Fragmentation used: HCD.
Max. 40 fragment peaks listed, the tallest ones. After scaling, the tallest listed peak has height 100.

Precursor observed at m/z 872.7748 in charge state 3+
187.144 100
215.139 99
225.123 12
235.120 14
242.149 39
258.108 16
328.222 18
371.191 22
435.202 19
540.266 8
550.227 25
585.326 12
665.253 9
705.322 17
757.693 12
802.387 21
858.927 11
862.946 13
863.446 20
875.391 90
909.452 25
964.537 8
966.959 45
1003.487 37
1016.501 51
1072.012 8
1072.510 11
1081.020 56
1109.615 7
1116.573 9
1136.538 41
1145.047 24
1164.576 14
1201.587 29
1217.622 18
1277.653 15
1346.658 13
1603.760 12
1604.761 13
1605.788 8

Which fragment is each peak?
187.14 (a2), 215.14 (b2), 242.15 (LQ internal), 258.11 (QE internal), 328.22 (b3), 371.19 (LQE internal), 435.20 (y3), 550.23 (y4), 585.33 (b5), 665.25 (y5), 802.39 (y13²⁺), 858.93 (y14²⁺), 862.95 (b15-NH3²⁺), 863.45 (b15-NH3²⁺+i), 875.39 (y7), 909.45 (y15²⁺), 966.96 (y16²⁺), 1003.49 (y8), 1016.50 (y17²⁺), 1072.01 (y18-H2O²⁺), 1072.51 (y18-NH3²⁺), 1081.02 (y18²⁺), 1116.57 (y9), 1136.54 (y19-NH3²⁺), 1145.05 (y19²⁺), 1201.59 (y20²⁺), 1217.62 (y10), 1346.66 (y11), 1603.76 (y13), 1604.76 (y13+i)

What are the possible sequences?
TLLQEVDTIEQETIKPLDDC(cam)QK
Conf.: 0.99
Close rivals: nothing close

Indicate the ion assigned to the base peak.
What appears at m/z 187.144 is a2, namely the first 2 residues (TL), charge 1+, minus CO.